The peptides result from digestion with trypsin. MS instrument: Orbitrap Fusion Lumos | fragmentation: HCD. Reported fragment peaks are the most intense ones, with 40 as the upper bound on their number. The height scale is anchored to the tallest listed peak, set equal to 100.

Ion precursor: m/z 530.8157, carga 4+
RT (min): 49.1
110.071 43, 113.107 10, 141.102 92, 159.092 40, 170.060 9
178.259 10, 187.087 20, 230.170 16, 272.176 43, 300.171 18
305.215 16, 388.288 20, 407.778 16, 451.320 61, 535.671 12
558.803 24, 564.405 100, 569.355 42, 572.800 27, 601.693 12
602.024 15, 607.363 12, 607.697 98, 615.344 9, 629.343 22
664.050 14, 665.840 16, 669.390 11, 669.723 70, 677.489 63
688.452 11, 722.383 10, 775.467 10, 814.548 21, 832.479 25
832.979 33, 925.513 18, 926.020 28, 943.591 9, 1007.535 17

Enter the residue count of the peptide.
A total of 12 residues.

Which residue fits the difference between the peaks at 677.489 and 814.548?
The interval measures 137.059 and matches histidine (H), residue mass 137.059.

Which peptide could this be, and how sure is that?
IWDTTQK(tmtpro)EHLLK(tmtpro) (prob. 0.99)

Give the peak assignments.
y1 = 451.320; y2 = 564.405; y3 = 677.489; y4 = 814.548; y4^2 = 407.778; y5 = 943.591; y6^2 = 688.452; y8^3 = 535.671; y9^3 = 569.355; y10^3 = 607.697; y11^3 = 669.723; b2 = 300.171; b9^2 = 722.383; a2 = 272.176; imm(H) = 110.071; imm(W) = 159.092; cleaved tag = 305.215